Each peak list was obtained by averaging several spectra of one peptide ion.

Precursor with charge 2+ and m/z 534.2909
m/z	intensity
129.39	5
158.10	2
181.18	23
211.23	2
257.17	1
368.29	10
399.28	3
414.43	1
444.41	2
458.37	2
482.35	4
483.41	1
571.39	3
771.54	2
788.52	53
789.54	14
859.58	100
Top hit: AHAFAANPLR
Reliability: low
Other possibilities: none in contention
Annotated peaks:
y1-NH3 158.10
a2 181.18
y3-NH3 368.29
a4 399.28
y4-NH3 482.35
y4-NH3 iso1 483.41
y7 788.52
y7 iso1 789.54
y8 859.58

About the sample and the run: Origin (species): Zea mays. Fragmentation | HCD. Fragment m/z values are accurate only to about 0.5.